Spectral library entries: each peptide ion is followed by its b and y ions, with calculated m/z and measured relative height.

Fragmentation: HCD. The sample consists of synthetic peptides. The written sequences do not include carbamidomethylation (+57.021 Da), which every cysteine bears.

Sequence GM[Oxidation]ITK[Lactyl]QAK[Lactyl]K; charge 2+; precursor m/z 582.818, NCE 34
147.113; 3242 <y1>
205.064; 9712 <b2>
318.148; 1204 <b3>
347.229; 3140 <y2>
418.266; 3445 <y3>
419.196; 917 <b4>
546.325; 2637 <y4>
746.441; 4968 <y5>
747.371; 371 <b6>
847.488; 10000 <y6>
960.572; 7646 <y7>

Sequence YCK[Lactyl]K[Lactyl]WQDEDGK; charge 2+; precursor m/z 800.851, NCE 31
147.113; 1422 <y1>
204.134; 5913 <y2>
319.161; 3442 <y3>
448.204; 3081 <y4>
524.217; 26 <b3>
539.246; 204 <y8²⁺>
563.231; 5010 <y5>
639.304; 1228 <y9²⁺>
641.774; 43 <b8²⁺>
691.289; 4160 <y6>
719.319; 12 <y10²⁺>
877.369; 10000 <y7>
1077.485; 6152 <y8>
1277.601; 3809 <y9>
1454.589; 179 <b10>

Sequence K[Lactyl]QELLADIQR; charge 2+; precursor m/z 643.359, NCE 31
175.119; 10000 <y1>
303.178; 250 <y2>
329.182; 1721 <b2>
416.262; 977 <y3>
458.225; 971 <b3>
531.289; 497 <y4>
571.309; 317 <b4>
602.326; 1385 <y5>
684.393; 89 <b5>
715.410; 1473 <y6>
828.494; 742 <y7>
870.457; 245 <b7>
957.536; 2087 <y8>
1085.595; 387 <y9>
1111.599; 61 <b9>

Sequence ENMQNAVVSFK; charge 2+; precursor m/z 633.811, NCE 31
147.113; 6377 <y1>
244.093; 10000 <b2>
294.181; 2418 <y2>
381.213; 2119 <y3>
480.282; 1383 <y4>
579.350; 1252 <y5>
650.387; 1375 <y6>
764.430; 627 <y7>
892.489; 787 <y8>
1023.529; 48 <y9>
1137.572; 99 <y10>

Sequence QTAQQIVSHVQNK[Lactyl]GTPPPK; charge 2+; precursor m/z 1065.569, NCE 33
230.114; 652 <b2>
244.166; 1277 <y2>
301.151; 826 <b3>
341.218; 4656 <y3>
438.271; 10000 <y4>
910.499; 589 <y8>
1274.685; 981 <y11>
1361.717; 1376 <y12>
1460.786; 999 <y13>
1692.866; 777 <b15>

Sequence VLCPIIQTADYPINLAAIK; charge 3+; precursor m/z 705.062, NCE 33
147.113; 2169 <y1>
213.160; 2515 <b2>
260.197; 699 <y2>
331.234; 816 <y3>
373.190; 4126 <b3>
402.271; 1085 <y4>
420.271; 3198 <y8²⁺>
501.803; 700 <y9²⁺>
515.355; 1268 <y5>
583.327; 3525 <b5>
629.398; 4001 <y6>
696.411; 2203 <b6>
742.482; 1842 <y7>
824.470; 1427 <b7>
839.535; 10000 <y8>
1002.598; 1823 <y9>
1117.625; 3538 <y10>
1188.662; 977 <y11>
1289.710; 1122 <y12>

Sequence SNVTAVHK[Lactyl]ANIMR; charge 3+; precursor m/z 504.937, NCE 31
175.119; 4180 <y1>
202.082; 10000 <b2>
210.125; 285 <y3²⁺>
267.147; 188 <y4²⁺>
301.151; 916 <b3>
306.159; 811 <y2>
402.198; 181 <b4>
419.243; 562 <y3>
471.253; 7456 <y7²⁺>
490.762; 118 <b9²⁺>
520.787; 3652 <y8²⁺>
533.286; 1261 <y4>
556.306; 3804 <y9²⁺>
572.304; 84 <b6>
604.324; 3472 <y5>
604.325; 3472 <b11²⁺>
606.830; 7285 <y10²⁺>
656.364; 3928 <y11²⁺>
713.385; 48 <y12²⁺>
804.440; 3000 <y6>
909.479; 58 <b8>
941.499; 3796 <y7>
1040.567; 200 <y8>
1111.604; 525 <y9>

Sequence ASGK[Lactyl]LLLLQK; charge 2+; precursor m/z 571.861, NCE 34
147.113; 3594 <y1>
159.076; 2416 <b2>
275.171; 3245 <y2>
388.255; 5083 <y3>
416.214; 1863 <b4>
464.315; 706 <y7²⁺>
492.826; 216 <y8²⁺>
501.340; 4939 <y4>
529.298; 1107 <b5>
614.424; 6919 <y5>
642.382; 798 <b6>
727.508; 10000 <y6>
755.466; 322 <b7>
927.624; 1178 <y7>
984.645; 3369 <y8>
1071.677; 767 <y9>